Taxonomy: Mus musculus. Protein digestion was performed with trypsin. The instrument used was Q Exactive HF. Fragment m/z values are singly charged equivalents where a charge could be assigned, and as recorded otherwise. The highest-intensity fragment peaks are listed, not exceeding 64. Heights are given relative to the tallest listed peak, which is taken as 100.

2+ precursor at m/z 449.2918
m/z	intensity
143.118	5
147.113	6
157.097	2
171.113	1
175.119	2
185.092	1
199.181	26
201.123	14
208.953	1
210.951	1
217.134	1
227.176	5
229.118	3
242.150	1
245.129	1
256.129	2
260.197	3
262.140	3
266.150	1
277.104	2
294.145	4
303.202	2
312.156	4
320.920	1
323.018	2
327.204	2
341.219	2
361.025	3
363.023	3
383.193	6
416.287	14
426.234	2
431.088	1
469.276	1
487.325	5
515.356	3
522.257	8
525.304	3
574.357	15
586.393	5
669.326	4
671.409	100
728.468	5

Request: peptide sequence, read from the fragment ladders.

Precursor: m/z 449.2918; charge: 2+; neutral mass: 896.569 Da.

Starting from water plus a proton (19.018), the y series reads from the C-terminus:
y1 147.113: +128.095 = K
y ion 303.202: +156.089 = a gap consistent with R, or G + V
y ion 416.287: +113.085 = L/I
y ion 487.325: +71.038 = A
y ion 574.357: +87.032 = S
y ion 671.409: +97.052 = P
From the final y ion to the full peptide (MH+): 226.17 = a mass that would fit L/I + L/I

These singly charged ions give only part of the sequence: {226.17}PSAL{156.089}K. Mass does not tell L from I, so L stands for either.

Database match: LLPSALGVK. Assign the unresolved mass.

The gap of 226.17 is LL, calculated 226.168.
The gap of 156.089 is GV, calculated 156.090.
The whole peptide comes to 896.570 Da, against 896.569 measured.

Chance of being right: 99%
Fragment matches:
int(LG-CO) 143.118
y1 147.113
int(GV) 157.097
int(LG) 171.113
int(PS) 185.092
a2 199.181
b2 227.176
int(ALG) 242.150
int(PSA) 256.129
y3 303.202
y7-H2O 2+ 327.204
int(ALGV) 341.219
y4 416.287
int(PSALG) 426.234
y5 487.325
int(PSALGV) 525.304
y6 574.357
y7 671.409